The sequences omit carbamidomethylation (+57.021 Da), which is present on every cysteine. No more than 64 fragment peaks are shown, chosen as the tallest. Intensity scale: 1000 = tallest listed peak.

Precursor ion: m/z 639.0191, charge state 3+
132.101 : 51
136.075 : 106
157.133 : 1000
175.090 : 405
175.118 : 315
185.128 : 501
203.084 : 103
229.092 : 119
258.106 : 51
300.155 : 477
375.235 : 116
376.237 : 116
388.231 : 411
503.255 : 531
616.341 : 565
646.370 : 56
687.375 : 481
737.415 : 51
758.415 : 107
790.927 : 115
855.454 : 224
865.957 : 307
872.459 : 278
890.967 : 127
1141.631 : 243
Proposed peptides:
#1 ALDAAGFKGLVNAALDAAAR	firm, 99%
Mods: none | Molecular formula: C84H139N25O26 | Intensity explained: 79% | Cleavages seen: 11 of 19 | Source protein: Pyrroline-5-carboxylate reductase (proC, Q88GE6) | Order not shown by the fragments: A1-L2, G6-K8, G9-V11
Peak labels:
132.101 : 51 [?]
136.075 : 106 [?]
157.133 : 1000 [a(2)]
175.090 : 405 [?]
175.118 : 315 [y(1)]
185.128 : 501 [b(2)]
203.084 : 103 [?]
229.092 : 119 [?]
258.106 : 51 [DAA internal]
300.155 : 477 [b(3)]
375.235 : 116 [?]
376.237 : 116 [?]
388.231 : 411 [y(4)]
503.255 : 531 [y(5)]
616.341 : 565 [y(6)]
646.370 : 56 [?]
687.375 : 481 [y(7)]
737.415 : 51 [y(15)++]
758.415 : 107 [y(8)]
790.927 : 115 [b(17)-H2O++]
855.454 : 224 [?]
865.957 : 307 [y(18)++]
872.459 : 278 [y(9)]
890.967 : 127 [?]
1141.631 : 243 [y(12)]

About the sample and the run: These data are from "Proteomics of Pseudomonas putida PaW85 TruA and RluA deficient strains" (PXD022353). Sample from Pseudomonas putida KT2440. Experimental condition: strain: PaW85 (KT2440 isogenic); material: whole cells; genotype: truA deletion; medium: M9 glucose + casamino acids; time: mid-log phase. The protease here was trypsin. The measurements were made on LTQ Orbitrap XL.